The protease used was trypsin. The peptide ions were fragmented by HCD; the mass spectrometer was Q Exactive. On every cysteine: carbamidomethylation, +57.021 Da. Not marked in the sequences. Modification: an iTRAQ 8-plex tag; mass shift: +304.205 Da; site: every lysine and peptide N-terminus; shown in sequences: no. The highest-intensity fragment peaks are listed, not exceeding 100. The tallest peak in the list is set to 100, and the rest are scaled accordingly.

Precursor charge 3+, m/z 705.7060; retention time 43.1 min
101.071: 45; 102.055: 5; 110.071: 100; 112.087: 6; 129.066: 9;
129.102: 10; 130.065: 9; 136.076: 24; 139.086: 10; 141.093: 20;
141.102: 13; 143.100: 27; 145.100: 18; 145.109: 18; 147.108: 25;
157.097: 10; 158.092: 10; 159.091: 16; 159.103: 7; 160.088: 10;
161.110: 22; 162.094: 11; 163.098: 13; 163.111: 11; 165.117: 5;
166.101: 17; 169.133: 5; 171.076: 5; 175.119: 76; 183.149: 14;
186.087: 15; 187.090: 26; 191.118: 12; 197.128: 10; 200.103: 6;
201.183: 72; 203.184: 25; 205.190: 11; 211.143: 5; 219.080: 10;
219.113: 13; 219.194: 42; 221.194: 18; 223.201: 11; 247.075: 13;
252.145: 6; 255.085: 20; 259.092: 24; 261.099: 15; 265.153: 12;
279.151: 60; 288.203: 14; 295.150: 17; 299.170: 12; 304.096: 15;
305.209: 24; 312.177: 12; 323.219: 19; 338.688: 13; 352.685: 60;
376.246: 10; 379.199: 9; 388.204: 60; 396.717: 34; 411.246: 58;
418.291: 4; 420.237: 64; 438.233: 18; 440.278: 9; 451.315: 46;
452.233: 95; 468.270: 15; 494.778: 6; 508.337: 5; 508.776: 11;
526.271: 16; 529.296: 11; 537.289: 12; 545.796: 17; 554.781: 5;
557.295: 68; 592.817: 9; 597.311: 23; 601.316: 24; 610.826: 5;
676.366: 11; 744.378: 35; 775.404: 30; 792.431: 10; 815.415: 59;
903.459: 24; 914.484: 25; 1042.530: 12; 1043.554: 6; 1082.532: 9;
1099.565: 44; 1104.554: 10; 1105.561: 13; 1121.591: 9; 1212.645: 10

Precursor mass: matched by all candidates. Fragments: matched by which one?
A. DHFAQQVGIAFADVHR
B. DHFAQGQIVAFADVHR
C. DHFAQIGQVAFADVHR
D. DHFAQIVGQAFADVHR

Selected: C, DHFAQIGQVAFADVHR. A count of matched b and y ions gives 16 for A, 18 for B, 22 for C and 18 for D.

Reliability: high
Fragment assignments:
* 101.071 = Imm-Q
* 110.071 = Imm-H
* 112.087 = Imm-R-NH3
* 158.092 = y1-NH3+
* 175.119 = y1+
* 186.087 = int(GQ)
* 191.118 = int(FA-CO)
* 200.103 = int(AQ)
* 219.113 = int(FA)
* 279.151 = b2++
* 295.150 = y2-NH3+
* 299.170 = int(QIG)
* 305.209 = tag ion
* 312.177 = y2+
* 352.685 = b3++
* 379.199 = b4-H2O++
* 388.204 = b4++
* 411.246 = y3+
* 420.237 = b1+
* 452.233 = b5++
* 508.776 = b6++
* 526.271 = y4+
* 529.296 = a2+
* 537.289 = b7++
* 557.295 = b2+
* 597.311 = y5+
* 601.316 = b8++
* 676.366 = a3+
* 744.378 = y6+
* 775.404 = b4+
* 815.415 = y7+
* 903.459 = b5+
* 914.484 = y8+
* 1042.530 = y9+
* 1082.532 = y10-NH3+
* 1099.565 = y10+
* 1212.645 = y11+